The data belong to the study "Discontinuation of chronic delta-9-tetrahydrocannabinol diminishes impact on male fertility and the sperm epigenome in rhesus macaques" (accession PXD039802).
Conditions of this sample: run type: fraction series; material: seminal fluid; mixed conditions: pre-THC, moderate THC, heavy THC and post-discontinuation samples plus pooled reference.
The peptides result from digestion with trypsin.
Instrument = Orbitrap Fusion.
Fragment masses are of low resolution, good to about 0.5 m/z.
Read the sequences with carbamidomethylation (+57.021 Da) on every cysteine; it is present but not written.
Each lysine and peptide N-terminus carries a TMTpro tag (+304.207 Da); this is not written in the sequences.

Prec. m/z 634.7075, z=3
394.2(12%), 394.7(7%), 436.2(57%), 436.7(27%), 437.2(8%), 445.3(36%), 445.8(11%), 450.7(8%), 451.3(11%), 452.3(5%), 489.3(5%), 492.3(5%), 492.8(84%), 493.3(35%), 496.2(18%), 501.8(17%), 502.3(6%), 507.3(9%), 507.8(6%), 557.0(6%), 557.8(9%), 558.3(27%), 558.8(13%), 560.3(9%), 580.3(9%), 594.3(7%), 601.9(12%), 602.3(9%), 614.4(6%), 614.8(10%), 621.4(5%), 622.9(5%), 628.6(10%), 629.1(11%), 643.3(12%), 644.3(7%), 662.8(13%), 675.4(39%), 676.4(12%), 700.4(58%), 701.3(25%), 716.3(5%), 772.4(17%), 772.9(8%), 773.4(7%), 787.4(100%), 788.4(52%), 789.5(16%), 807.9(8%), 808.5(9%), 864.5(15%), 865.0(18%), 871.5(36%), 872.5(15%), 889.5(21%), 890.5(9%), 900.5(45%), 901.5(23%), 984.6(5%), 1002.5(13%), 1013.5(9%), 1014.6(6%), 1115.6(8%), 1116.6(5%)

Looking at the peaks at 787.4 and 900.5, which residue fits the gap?
Measured gap 113.1 versus residue mass 113.1: a match to leucine or isoleucine (L/I).

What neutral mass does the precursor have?
The calculation (m/z − 1.00728) × 3 returns 1901.101 Da.

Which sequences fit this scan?
AIADITLLSGFHALR, 99%

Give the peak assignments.
  496.2 y4+
  643.3 y5+
  700.4 y6+
  787.4 y7+
  394.2 y7++
  900.5 y8+
  450.7 y8++
  1013.5 y9+
  507.3 y9++
  557.8 y10++
  614.8 y11++
  489.3 b2+
  560.3 b3+
  675.4 b4+
  889.5 b6+
  445.3 b6++
  1002.5 b7+
  501.8 b7++
  1115.6 b8+
  558.8 b8++
  601.9 b9++
  772.4 b12++
  808.5 b13++
  865.0 b14++
  871.5 b6-H2O+
  984.6 b7-H2O+
  492.8 b7-H2O++
  621.4 b10-H2O++
  676.4 b4+ isotope
  701.3 y6+ isotope
  872.5 b6-H2O+ isotope
  890.5 b6+ isotope
  901.5 y8+ isotope
  1014.6 y9+ isotope
  1116.6 b8+ isotope